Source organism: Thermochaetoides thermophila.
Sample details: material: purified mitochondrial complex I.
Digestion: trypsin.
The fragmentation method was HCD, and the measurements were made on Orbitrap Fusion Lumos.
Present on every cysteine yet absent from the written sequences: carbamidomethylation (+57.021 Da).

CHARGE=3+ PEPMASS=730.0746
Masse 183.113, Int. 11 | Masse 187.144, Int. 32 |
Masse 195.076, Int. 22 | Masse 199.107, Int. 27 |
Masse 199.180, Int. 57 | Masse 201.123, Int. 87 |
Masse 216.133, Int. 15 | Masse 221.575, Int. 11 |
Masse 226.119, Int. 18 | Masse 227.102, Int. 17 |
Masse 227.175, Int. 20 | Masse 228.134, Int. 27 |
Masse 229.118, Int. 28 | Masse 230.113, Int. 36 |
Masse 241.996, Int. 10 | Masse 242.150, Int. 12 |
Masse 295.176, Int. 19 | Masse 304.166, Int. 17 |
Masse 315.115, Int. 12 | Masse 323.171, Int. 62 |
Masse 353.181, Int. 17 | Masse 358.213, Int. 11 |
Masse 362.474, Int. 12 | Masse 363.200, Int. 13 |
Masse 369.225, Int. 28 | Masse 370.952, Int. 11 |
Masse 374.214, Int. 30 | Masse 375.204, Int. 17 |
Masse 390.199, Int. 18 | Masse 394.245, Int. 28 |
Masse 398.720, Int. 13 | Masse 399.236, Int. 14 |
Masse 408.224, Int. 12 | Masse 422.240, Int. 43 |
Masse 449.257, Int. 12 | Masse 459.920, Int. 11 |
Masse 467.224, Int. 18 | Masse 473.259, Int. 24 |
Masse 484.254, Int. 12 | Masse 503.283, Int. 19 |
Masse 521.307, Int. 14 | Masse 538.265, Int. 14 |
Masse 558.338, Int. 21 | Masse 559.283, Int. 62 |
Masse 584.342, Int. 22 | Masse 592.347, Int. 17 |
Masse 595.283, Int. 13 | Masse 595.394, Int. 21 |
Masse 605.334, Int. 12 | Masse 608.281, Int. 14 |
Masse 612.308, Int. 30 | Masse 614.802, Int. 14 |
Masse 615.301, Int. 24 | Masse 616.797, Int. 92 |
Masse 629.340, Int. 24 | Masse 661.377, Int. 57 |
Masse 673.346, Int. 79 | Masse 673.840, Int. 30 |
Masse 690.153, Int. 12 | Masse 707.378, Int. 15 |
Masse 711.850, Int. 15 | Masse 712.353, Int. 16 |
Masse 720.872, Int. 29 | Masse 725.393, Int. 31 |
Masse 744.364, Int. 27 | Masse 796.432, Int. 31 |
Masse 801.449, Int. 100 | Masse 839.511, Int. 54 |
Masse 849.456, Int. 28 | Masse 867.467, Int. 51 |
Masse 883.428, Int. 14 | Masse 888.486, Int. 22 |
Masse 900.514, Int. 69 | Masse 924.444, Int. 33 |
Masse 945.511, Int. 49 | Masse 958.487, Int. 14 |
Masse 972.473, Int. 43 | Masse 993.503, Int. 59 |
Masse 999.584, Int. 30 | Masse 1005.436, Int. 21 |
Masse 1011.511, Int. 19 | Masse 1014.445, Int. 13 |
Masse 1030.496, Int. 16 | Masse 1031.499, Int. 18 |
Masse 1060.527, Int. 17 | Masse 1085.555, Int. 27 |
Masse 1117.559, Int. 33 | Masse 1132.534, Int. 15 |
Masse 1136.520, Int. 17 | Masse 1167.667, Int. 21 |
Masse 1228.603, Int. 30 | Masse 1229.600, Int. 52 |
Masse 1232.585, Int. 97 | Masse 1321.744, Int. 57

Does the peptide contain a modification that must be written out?
Modifications to report: none.

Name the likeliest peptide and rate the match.
#1 QVAAGGAGIAAPGPAVVAGAVINEK 0.99

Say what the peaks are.
801.449 (y8), 900.514 (y9), 323.171 (int(APGP)), 661.377 (y14++), 1321.744 (y14), 867.467 (b11), 422.240 (int(PGPAV)), 796.432 (b10), 725.393 (b9), 612.308 (b8), 999.584 (y10), 849.456 (b11-H2O), 228.134 (b2), 584.342 (y12++), 1167.667 (y12), 503.283 (y4), 226.119 (int(APG)), 390.199 (y3), 467.224 (b6-NH3), 353.181 (b4-NH3), 707.378 (b9-H2O), 538.265 (b7-NH3), 521.307 (int(PGPAVV)), 595.283 (b8-NH3), 484.254 (b6), 242.150 (int(VAA))

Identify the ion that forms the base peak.
m/z 801.449 corresponds to y8, i.e. the last 8 residues (AGAVINEK), charge 1+.